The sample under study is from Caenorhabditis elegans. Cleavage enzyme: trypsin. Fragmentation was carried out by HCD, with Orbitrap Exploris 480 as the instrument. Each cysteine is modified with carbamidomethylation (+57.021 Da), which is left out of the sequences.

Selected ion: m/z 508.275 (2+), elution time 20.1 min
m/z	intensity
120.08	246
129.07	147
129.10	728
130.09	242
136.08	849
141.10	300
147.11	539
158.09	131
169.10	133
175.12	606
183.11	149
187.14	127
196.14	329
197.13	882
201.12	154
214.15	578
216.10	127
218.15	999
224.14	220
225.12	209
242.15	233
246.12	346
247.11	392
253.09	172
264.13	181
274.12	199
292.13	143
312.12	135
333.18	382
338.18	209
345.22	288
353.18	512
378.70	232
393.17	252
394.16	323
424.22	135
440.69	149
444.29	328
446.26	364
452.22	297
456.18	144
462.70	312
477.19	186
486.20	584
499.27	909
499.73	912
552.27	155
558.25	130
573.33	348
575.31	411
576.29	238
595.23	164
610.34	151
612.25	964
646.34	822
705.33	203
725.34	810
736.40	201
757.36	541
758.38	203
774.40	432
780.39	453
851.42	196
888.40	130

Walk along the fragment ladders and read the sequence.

The neutral mass calculated from the precursor m/z 508.275 and charge 2+ is 1014.535 Da.

The y series goes from the C-terminus, and its starting value is water plus a proton (19.018):
y1 147.11: +128.09 = K
y2 218.15: +71.04 = A
y3 333.18: +115.03 = D
y4 446.26: +113.08 = L/I
y5 575.31: +129.05 = E
y6 646.34: +71.03 = A
y7 774.40: +128.06 = Q
MH+ - last y ion: 241.14 = perhaps L/I + Q (order unknown)

Reading, N- to C-terminus: <gap 241.14>QAELDAK (unresolved stretches are given as masses). L is written for L/I.

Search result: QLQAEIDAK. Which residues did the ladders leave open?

Gap 241.14 -> QL (241.143)
The whole peptide comes to 1014.535 Da, against 1014.535 measured.

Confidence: confident
Fragment assignments: 218.15 = y(2), 499.27 = parent-H2O^2, 646.34 = y(6), 129.10 = y(1)-H2O, 214.15 = a(2), 757.36 = y(7)-NH3, 147.11 = y(1), 353.18 = b(3)-NH3, 780.39 = b(7)-H2O, 774.40 = y(7), 575.31 = y(5), 333.18 = y(3), 446.26 = y(4), 130.09 = y(1)-NH3, 242.15 = b(2), 378.70 = y(7)-H2O^2, 224.14 = b(2)-H2O, 225.12 = b(2)-NH3, 851.42 = b(8)-H2O, 552.27 = b(5)-H2O, 201.12 = y(2)-NH3, 424.22 = b(4)-NH3